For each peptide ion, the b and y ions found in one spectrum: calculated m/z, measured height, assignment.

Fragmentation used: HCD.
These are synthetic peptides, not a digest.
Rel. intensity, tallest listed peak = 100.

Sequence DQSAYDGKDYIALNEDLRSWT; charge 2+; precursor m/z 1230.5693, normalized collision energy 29
244.093	25	b2
402.162	17	b4
565.225	19	b5
662.362	79	y5
980.396	30	b9
1020.474	59	y8
1029.992	27	y17++
1034.484	23	b18++
1065.510	19	y18++
1109.027	22	y19++
1133.559	46	y9
1143.459	24	b10
1171.040	19	b20++
1173.056	39	y20++
1204.596	100	y10
1256.543	28	b11
1317.680	26	y11
1480.743	28	y12
1595.770	45	y13
1798.777	19	b16

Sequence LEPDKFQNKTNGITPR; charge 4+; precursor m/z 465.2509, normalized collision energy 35
175.119	95	y1
187.113	9	y3++
243.134	69	b2
272.172	49	y2
329.188	16	y6++
373.219	77	y3
429.721	14	b7++
468.597	15	y12+++
486.303	19	y4
500.780	12	y9++
506.939	14	y13+++
539.290	64	y14+++
543.325	83	y5
638.344	49	y11++
657.368	100	y6
702.391	32	y12++
743.388	15	b13++
758.416	94	y7
759.905	40	y13++
1000.553	21	y9
1128.612	15	y10

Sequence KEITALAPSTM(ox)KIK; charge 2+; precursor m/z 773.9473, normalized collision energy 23
147.113	4	y1
258.145	6	b2
260.197	4	y2
371.229	30	b3
472.277	8	b4
543.314	33	b5
588.836	4	y11++
644.352	6	b12++
645.378	22	y12++
656.398	50	b6
700.895	46	b13++
709.900	37	y13++
727.435	76	b7
820.460	100	y7
891.497	57	y8
1004.581	41	y9
1075.618	20	y10
1176.666	26	y11
1287.698	5	b12
1289.750	12	y12
1400.782	4	b13
1418.792	4	y13

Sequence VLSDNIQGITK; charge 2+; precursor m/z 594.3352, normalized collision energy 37
147.113	24	y1
213.160	82	b2
248.160	63	y2
300.192	5	b3
330.208	1	y6++
361.245	14	y3
387.229	1	y7++
415.219	2	b4
418.266	100	y4
444.743	1	y8++
544.801	1	y10++
546.325	54	y5
642.346	1	b6
659.409	19	y6
773.452	25	y7
888.479	20	y8
975.511	100	y9
1088.595	12	y10

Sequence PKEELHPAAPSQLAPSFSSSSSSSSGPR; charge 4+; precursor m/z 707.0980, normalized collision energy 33
175.119	2	y1
226.155	8	b2
272.172	3	y2
299.166	1	b5++
329.193	10	y3
339.164	1	y7++
355.198	2	b3
357.526	1	b10+++
367.695	2	b6++
386.536	2	b11+++
416.222	12	b7++
416.225	12	y4
429.223	2	b12+++
451.740	2	b8++
466.917	6	b13+++
469.712	1	y10++
484.240	2	b4
487.259	17	b9++
490.596	3	b14+++
503.257	16	y5
513.228	1	y11++
522.947	1	b15+++
535.785	3	b10++
551.958	1	b16+++
579.301	14	b11++
586.763	1	y12++
590.289	26	y6
597.324	4	b5
629.992	1	b18+++
643.330	93	b12++
677.321	37	y7
678.805	38	y14++
699.872	55	b13++
714.323	3	y15++
734.383	21	b6
735.391	100	b14++
764.353	38	y8
783.917	2	b15++
827.433	5	b16++
851.385	32	y9
900.968	3	b17++
938.417	26	y10
944.484	2	b18++
973.510	10	b9
988.000	1	b19++
1025.449	28	y11
1157.595	2	b11
1172.518	9	y12
1259.550	8	y13
1285.654	3	b12
1356.603	24	y14
1398.738	1	b13
1427.640	1	y15
1469.775	3	b14

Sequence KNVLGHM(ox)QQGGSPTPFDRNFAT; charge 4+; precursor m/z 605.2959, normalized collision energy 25
120.066	33	y1
191.103	7	y2
217.131	4	b6+++
484.235	94	y8++
484.574	11	b14+++
526.769	6	b9++
555.280	4	b10++
583.285	4	y10++
583.790	11	b11++
604.290	4	b17+++
608.315	4	y5
627.306	100	b12++
694.338	20	b19+++
723.342	23	y6
726.357	62	b14++
767.039	29	b21+++
848.417	12	b16++
870.410	13	y7
967.463	49	y8

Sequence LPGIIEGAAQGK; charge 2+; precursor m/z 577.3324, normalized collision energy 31
147.113	10	y1
204.134	7	y2
211.144	9	b2
268.166	27	b3
332.193	3	y3
381.250	17	b4
403.230	4	y4
474.267	2	y5
494.334	3	b5
520.790	100	y11++
531.289	17	y6
660.331	23	y7
751.435	4	b8
773.415	38	y8
822.472	4	b9
886.499	6	y9
943.521	23	y10
1040.573	7	y11